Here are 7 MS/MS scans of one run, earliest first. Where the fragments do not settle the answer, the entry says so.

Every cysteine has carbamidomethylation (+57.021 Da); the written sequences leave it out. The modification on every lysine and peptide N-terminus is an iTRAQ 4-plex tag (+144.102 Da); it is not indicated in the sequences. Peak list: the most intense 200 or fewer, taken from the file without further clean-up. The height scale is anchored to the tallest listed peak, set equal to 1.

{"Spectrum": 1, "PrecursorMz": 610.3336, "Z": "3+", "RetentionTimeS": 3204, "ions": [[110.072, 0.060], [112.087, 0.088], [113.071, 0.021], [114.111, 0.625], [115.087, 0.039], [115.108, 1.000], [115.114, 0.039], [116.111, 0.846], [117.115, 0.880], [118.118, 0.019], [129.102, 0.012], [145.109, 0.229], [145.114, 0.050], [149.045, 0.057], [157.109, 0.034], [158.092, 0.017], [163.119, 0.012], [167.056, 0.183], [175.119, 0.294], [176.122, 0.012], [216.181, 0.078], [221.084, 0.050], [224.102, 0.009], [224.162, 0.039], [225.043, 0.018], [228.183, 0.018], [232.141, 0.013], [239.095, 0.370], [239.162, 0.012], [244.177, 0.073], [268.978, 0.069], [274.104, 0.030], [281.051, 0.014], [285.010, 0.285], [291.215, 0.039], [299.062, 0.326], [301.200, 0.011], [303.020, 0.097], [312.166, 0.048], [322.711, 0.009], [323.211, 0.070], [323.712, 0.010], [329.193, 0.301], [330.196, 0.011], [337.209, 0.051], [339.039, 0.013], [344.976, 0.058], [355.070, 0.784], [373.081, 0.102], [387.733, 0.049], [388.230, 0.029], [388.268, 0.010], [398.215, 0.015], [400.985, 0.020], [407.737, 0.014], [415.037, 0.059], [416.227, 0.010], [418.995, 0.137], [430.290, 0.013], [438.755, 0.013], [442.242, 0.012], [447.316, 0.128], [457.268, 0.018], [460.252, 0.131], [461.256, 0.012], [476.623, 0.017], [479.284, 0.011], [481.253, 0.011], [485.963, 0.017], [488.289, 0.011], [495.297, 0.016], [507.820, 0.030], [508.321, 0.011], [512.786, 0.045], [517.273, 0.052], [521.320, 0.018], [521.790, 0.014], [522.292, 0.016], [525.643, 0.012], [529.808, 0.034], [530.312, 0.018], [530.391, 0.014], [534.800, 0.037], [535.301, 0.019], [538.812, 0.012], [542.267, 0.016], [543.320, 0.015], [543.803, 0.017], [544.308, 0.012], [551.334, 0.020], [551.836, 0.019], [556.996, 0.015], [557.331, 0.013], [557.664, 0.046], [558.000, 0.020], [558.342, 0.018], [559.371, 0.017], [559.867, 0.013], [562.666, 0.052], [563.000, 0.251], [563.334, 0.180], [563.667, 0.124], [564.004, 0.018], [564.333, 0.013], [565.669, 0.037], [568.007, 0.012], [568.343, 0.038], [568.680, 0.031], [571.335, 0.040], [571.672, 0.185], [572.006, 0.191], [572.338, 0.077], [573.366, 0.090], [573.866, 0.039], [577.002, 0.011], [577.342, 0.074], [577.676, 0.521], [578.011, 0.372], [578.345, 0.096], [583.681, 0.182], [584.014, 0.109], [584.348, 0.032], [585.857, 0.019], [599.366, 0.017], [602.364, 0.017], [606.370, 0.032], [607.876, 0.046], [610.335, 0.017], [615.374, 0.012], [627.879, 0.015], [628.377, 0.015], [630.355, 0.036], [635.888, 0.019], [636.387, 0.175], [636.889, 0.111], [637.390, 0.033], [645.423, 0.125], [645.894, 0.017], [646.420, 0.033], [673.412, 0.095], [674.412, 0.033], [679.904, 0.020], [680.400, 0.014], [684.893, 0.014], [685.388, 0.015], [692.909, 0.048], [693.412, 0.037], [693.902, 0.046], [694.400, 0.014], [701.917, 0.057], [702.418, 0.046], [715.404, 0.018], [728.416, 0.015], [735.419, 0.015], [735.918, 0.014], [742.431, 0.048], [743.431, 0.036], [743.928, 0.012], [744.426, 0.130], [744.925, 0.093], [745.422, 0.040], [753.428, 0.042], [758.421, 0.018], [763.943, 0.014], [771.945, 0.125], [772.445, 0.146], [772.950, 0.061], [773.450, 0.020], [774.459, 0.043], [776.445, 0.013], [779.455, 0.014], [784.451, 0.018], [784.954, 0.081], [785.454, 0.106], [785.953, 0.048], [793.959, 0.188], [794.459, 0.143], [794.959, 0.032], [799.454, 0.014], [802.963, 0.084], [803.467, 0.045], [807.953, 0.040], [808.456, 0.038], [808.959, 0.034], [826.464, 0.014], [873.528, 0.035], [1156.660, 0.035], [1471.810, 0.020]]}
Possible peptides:
- VTDGIS[Phospho]KSPEKR (fairly confident, 90%)
Theoretical neutral mass: 1827.9821 Da
Explained intensity: 46%
Backbone bonds with an ion: 7 of 11
Observed mass: 1827.979 Da
Interpreted peaks: reporter ion (115.108) | reporter ion (117.115) | reporter ion (116.111) | reporter ion (114.111) | parent-H3PO4 3+ (577.676) | parent-H3PO4 3+ 13C (578.011) | y1 (175.119) | whole tag (145.109) | y9-H3PO4 2+ (636.387) | b3 (460.252) | y11-H3PO4 2+ (744.426) | y2 (447.316) | y9-H3PO4 2+ 13C (636.889) | parent-H3PO4 3+ 13C2 (578.345) | y4 (673.412) | y11-H3PO4 2+ 13C (744.925) | immonium R-NH3 (112.087) | a1 (216.181) | b1 (244.177) | b4 (517.273) | y4 2+ (337.209) | y5-H2O (742.431) | y8-H3PO4 2+ (607.876) | y10-H3PO4 2+ (693.902) | y11-H3PO4 2+ 13C2 (745.422) | reporter ion (115.114) | y2 2+ (224.162) | y5-H2O 13C (743.431) | b5 (630.355) | b8-H3PO4 2+ (529.808) | y1-H2O (157.109) | y4 13C (674.412) | y9-H3PO4 2+ 13C2 (637.390) | internal TDG (274.104) | y6-H2O 2+ (507.820) | y7-H3PO4 2+ (551.334) | y7-H3PO4 2+ 13C (551.836) | reporter ion 13C (118.118) | b8-H3PO4 2+ 13C (530.312) | parent 3+ (610.335) | a5 (602.364) | y1-NH3 (158.092) | y10-H3PO4 2+ 13C (694.400) | y2-NH3 (430.290) | y1 13C (176.122) | b3-H2O (442.242) | b3 13C (461.256) | y6-H2O 2+ 13C (508.321)

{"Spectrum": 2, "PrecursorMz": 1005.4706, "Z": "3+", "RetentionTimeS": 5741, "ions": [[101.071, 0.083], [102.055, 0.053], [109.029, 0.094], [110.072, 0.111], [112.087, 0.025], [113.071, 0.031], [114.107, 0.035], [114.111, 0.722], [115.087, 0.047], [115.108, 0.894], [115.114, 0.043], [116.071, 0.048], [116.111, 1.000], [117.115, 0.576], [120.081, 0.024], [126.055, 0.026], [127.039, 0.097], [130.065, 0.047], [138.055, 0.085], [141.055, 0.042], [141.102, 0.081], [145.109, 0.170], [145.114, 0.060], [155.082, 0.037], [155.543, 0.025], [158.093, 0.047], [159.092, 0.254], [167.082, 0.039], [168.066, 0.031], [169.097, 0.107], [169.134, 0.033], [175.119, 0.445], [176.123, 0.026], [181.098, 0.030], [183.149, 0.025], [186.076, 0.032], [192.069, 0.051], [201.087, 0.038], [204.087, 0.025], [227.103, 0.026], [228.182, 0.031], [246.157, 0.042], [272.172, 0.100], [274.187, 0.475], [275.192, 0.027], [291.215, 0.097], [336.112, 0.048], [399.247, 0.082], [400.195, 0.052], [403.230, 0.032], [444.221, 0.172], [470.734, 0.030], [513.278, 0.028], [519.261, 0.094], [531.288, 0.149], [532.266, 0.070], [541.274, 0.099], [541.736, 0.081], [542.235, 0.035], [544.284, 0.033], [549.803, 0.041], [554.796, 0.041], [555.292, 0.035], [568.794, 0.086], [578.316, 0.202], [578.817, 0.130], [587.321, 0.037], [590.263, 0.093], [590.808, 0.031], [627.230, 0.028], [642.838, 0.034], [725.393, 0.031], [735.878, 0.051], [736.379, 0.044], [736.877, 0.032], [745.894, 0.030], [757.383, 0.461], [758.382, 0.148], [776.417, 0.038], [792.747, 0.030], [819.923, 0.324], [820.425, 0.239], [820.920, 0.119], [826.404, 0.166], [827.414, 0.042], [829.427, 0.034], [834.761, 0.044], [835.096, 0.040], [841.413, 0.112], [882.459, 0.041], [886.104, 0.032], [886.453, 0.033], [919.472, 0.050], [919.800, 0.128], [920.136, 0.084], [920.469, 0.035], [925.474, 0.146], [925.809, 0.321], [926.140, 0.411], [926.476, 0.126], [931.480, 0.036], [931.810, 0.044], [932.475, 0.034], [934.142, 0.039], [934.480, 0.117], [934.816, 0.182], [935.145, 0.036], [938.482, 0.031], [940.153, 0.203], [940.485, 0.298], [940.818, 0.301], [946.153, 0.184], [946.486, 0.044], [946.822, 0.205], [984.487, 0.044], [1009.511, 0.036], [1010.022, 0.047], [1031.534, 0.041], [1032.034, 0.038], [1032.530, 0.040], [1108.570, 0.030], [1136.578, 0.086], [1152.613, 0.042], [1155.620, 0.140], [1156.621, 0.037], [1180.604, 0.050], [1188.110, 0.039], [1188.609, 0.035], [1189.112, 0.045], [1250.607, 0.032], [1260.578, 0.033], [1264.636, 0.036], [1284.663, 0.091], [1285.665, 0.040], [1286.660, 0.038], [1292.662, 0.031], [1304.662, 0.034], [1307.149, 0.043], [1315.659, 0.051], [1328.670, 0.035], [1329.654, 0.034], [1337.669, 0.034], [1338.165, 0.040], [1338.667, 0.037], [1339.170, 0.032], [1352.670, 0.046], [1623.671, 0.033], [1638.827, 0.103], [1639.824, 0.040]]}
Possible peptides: not identified
Observed mass: 3013.390 Da

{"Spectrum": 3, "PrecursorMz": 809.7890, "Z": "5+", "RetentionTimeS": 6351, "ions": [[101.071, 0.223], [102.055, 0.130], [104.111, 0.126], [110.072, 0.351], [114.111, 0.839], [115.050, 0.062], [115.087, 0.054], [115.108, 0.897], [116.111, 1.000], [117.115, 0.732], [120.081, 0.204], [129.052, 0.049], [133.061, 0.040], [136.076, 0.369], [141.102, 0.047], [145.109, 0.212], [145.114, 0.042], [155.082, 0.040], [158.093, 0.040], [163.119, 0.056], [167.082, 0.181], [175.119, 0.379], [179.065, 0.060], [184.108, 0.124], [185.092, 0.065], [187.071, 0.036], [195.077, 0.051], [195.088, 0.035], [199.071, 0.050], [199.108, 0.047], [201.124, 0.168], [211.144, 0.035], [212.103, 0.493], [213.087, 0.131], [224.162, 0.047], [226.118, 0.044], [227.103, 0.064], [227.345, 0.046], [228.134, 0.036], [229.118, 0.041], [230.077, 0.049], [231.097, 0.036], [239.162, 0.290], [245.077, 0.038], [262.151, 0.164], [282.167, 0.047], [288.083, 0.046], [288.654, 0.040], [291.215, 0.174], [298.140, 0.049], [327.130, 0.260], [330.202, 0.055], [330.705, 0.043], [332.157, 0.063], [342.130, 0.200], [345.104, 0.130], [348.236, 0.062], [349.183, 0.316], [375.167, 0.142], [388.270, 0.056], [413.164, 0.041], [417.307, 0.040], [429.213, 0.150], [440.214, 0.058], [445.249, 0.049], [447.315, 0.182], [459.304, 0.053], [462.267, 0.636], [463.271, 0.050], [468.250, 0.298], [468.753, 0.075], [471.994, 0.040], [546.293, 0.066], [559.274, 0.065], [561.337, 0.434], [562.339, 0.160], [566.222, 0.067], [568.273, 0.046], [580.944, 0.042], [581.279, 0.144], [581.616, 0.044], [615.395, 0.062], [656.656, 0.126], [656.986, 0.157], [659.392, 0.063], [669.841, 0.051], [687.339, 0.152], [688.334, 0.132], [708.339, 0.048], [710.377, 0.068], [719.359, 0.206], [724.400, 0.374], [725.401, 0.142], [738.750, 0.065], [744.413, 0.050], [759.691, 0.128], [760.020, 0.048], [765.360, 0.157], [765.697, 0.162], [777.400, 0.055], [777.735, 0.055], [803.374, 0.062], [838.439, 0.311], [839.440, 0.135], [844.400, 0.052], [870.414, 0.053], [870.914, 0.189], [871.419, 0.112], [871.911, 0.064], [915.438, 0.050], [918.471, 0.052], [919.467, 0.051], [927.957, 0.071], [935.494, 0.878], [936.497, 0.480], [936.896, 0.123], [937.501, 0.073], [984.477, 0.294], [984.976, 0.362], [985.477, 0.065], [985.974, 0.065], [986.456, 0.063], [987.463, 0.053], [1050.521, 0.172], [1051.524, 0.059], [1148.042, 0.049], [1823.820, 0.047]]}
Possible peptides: no peptide assigned
Observed mass: 4043.909 Da
Several fragments fit a peptide of similar m/z: HGGYQPSDEHKTDLNPDNLQGGDDLDPNYVLSSR (5+), giving y1 (175.119) | y2 (262.151) | y3 (349.183) | y4 (462.267) | b4 (559.274) | y5 (561.337) | y6 (724.400) | y7 (838.439) | b7 (871.419) | y8 (935.494) | y9 (1050.521)

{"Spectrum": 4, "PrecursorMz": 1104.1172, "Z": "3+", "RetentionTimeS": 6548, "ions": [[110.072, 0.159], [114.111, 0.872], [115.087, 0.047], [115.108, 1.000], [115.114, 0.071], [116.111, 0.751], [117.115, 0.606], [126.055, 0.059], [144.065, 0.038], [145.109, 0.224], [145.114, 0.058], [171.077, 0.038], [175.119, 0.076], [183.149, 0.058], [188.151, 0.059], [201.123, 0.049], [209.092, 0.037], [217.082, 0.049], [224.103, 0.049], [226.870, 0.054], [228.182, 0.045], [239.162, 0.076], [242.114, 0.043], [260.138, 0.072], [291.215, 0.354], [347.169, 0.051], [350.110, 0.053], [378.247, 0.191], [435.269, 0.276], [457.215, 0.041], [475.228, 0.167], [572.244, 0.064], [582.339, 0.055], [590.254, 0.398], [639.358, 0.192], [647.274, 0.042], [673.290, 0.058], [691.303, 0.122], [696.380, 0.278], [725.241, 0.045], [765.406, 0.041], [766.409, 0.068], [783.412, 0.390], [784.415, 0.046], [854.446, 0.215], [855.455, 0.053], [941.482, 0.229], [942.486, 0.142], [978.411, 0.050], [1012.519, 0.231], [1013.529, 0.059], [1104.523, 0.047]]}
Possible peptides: not identified
Observed mass: 3309.330 Da

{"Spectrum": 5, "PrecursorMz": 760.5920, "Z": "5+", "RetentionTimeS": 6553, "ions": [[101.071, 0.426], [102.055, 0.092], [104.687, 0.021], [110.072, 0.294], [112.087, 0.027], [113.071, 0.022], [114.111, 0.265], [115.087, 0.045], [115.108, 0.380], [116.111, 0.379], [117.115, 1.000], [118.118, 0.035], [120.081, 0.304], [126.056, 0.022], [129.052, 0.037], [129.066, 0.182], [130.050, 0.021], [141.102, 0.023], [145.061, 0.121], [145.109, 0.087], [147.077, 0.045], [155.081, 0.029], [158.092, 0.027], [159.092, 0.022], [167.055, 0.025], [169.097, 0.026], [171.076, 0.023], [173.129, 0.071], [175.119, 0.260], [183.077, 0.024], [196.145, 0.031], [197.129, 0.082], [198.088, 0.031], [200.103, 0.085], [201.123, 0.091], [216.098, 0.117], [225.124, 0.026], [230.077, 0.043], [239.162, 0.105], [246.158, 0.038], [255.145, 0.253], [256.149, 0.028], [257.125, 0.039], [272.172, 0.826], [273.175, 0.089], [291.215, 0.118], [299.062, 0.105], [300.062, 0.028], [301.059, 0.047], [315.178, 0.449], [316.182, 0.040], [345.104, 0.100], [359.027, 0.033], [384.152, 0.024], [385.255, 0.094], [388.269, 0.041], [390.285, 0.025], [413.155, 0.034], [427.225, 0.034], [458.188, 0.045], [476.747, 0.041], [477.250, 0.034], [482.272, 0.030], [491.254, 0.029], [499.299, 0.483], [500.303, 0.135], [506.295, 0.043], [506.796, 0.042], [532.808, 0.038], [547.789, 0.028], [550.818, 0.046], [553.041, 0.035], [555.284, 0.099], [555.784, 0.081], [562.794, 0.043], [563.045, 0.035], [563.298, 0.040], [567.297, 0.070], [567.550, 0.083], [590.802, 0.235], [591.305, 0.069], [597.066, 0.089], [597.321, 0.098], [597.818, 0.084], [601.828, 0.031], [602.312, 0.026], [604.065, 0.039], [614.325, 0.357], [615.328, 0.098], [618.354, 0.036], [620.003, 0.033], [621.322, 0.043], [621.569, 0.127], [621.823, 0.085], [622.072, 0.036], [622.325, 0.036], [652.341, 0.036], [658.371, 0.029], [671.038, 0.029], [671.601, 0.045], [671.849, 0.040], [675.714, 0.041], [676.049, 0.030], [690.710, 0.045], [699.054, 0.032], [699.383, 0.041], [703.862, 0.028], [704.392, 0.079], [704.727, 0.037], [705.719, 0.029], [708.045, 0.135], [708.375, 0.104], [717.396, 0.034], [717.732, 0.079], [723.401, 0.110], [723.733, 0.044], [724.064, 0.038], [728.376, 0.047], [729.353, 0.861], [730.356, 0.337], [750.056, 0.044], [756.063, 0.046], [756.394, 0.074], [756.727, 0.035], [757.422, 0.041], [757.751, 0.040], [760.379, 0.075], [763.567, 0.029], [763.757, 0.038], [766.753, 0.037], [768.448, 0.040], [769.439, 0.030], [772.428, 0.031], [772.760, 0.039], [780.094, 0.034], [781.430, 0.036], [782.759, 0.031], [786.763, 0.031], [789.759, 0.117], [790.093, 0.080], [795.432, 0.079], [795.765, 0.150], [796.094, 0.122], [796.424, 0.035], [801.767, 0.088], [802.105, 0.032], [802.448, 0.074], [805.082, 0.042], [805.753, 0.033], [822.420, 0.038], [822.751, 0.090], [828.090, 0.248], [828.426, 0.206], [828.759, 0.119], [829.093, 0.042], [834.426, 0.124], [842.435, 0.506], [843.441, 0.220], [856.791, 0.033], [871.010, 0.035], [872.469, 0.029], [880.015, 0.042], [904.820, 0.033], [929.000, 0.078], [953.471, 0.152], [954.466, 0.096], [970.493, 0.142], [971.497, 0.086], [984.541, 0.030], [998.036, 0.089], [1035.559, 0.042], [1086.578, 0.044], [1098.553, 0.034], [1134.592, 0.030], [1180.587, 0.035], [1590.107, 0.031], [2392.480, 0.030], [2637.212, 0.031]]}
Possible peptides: none found
Observed mass: 3797.924 Da

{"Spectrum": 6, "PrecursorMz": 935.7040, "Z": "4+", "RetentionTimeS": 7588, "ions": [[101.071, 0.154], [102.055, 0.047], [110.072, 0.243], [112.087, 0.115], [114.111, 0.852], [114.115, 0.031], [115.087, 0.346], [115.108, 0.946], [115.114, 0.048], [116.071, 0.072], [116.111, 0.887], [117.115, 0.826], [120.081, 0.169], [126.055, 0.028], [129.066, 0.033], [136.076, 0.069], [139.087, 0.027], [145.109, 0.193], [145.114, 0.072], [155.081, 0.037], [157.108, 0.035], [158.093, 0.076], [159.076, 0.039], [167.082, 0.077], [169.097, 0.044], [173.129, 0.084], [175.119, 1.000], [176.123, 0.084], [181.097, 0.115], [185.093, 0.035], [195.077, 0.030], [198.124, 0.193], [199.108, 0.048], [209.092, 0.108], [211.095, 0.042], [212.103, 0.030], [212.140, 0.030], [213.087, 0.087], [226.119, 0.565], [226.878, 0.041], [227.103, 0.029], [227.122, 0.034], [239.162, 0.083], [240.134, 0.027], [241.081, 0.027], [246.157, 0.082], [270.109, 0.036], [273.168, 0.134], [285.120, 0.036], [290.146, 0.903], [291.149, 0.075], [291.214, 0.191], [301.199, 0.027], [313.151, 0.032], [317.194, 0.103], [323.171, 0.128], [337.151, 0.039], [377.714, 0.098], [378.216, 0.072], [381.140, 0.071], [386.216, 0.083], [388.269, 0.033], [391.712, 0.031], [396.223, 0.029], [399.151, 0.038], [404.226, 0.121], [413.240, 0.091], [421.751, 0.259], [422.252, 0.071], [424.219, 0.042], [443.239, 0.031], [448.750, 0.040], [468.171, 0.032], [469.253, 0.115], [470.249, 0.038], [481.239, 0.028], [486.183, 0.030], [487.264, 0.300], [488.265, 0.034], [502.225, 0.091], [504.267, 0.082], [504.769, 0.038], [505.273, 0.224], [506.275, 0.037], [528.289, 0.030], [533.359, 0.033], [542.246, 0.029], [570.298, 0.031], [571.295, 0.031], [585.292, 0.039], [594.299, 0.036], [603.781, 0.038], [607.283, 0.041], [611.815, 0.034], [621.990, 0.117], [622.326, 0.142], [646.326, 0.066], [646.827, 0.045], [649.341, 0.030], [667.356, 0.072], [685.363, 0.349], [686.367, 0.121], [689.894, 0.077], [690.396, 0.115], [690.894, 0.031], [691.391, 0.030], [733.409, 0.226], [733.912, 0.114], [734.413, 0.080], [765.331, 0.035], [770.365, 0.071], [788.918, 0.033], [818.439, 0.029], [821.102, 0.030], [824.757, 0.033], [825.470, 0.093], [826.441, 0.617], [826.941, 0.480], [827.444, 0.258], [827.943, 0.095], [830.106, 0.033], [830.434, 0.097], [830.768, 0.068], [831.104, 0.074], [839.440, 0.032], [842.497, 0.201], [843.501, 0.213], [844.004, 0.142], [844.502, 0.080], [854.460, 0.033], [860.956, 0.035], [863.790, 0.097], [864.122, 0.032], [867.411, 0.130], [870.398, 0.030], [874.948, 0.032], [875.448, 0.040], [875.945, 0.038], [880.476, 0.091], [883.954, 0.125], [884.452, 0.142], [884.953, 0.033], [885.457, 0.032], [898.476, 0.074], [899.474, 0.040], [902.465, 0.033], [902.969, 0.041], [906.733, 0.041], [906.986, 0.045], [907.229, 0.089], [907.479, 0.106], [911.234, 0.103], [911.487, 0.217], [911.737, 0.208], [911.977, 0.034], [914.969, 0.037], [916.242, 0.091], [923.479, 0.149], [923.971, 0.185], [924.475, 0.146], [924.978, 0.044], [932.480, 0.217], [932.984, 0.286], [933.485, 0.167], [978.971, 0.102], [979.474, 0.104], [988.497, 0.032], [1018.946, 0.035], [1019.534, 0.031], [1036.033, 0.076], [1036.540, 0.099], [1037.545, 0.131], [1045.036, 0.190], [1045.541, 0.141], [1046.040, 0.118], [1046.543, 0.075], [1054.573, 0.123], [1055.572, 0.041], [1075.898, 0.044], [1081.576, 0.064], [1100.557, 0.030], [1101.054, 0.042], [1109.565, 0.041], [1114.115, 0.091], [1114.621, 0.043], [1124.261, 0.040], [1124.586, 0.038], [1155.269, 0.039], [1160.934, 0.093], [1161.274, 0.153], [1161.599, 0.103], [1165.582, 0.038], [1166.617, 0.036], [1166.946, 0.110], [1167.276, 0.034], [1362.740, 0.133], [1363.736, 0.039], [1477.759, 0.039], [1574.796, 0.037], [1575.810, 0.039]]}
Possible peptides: unknown
Observed mass: 3738.787 Da

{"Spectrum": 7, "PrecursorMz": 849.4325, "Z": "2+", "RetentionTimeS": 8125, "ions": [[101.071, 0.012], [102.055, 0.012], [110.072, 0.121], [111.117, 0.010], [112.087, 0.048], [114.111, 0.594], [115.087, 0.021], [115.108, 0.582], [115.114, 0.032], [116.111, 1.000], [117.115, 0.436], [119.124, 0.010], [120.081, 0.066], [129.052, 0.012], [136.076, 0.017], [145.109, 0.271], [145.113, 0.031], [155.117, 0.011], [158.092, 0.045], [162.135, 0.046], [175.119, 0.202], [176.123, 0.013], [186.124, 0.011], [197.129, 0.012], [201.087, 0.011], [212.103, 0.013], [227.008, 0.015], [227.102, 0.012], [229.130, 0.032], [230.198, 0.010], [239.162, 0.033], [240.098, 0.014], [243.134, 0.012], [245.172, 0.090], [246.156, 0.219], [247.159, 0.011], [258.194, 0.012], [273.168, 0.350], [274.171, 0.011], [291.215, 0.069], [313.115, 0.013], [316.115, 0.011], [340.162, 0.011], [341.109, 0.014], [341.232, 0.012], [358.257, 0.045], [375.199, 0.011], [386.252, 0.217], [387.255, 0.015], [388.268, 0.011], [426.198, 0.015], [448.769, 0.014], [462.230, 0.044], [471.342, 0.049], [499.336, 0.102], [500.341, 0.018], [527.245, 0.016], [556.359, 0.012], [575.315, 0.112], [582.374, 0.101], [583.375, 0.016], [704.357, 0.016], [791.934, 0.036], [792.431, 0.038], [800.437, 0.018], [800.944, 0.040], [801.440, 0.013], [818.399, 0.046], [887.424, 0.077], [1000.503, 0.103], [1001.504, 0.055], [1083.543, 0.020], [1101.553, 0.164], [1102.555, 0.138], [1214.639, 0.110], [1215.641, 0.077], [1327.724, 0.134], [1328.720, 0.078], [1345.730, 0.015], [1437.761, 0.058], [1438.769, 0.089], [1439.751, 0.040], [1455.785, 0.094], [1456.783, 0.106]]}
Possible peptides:
- TRGGARVGGS[Phospho]EVTAR (doubtful, 30%)
- T[Phospho]RGGARVGGSEVTAR (doubtful, 10%)
- TRGGARVGGSEVT[Phospho]AR (doubtful, 10%)
Too few site-determining ions to place the modification firmly.
Observed mass: 1696.850 Da
Interpreted peaks for the first candidate: reporter ion (116.111) | reporter ion (114.111) | reporter ion (115.108) | reporter ion (117.115) | whole tag (145.109) | b1 (246.156) | y1 (175.119) | y5 (575.315) | immonium R-NH3 (112.087) | y1-NH3 (158.092) | reporter ion (115.114) | y2-NH3 (229.130) | parent-H3PO4 2+ (800.437) | y1 13C (176.123) | immonium E (102.055) | b1 13C (247.159)

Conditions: Sample organism: Mus musculus. Sample details: material: primary astrocytes; extract: singly phosphorylated peptides; fraction: 2. Proteins were cut into peptides with trypsin. Tandem mass spectra were obtained on Q Exactive.